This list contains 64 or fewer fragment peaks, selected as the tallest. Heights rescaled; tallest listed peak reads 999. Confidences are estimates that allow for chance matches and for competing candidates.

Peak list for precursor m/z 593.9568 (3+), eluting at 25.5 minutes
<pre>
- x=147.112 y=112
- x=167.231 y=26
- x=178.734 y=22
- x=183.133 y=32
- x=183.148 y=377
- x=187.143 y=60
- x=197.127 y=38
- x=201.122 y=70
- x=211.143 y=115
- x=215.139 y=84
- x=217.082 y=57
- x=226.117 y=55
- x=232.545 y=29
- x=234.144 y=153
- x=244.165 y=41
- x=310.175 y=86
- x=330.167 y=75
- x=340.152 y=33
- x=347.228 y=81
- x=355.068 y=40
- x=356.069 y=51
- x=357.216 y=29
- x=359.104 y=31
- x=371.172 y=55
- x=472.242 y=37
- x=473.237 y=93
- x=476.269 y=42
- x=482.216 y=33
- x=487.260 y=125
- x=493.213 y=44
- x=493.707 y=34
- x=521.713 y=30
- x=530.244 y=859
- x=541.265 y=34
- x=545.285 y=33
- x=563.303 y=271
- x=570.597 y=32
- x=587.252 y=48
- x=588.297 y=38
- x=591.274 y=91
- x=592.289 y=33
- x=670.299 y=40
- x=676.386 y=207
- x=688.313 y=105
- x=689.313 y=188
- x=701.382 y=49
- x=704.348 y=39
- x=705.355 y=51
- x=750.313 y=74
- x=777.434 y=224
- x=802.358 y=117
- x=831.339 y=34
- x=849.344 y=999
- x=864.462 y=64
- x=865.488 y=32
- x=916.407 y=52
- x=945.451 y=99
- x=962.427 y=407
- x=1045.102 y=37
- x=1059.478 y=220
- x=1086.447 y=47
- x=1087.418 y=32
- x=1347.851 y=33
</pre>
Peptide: KLDDSENNSTLSEISK
Estimated confidence: secure, 99%
Could also be: n/a
Explained intensity: 26%
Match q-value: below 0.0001
Taxon: Saccharomyces cerevisiae
Observed mass: 1778.849 Da
Residues whose order the peaks leave open: K1-D3, S5-E6
Interpreted peaks:
147.112: y1
234.144: y2
330.167: int(LSE)
347.228: y3
357.216: b3
472.242: b4
476.269: y4
493.213: b9-H2O^2
493.707: b9-NH3^2
541.265: b5-H2O
545.285: y5-H2O
563.303: y5
670.299: b6-H2O
676.386: y6
688.313: b6
777.434: y7
802.358: b7
864.462: y8
916.407: b8
Probably co-isolated: GAPIC[Carbamidomethyl]SEYYK (2+), giving b3 226.117, y2 310.175, y3 473.237, y5 689.313, y6 849.344, y7 962.427, y8 1059.478

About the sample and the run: The sample is from Saccharomyces cerevisiae. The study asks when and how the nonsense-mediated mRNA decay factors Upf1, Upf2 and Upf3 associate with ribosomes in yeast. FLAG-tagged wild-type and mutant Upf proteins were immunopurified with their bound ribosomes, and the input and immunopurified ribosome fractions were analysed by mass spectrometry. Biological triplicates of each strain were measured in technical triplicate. Sample details: method: Orbitrap Fusion Lumos, C-terminal FLAG tag dataset. Cleavage enzyme: trypsin.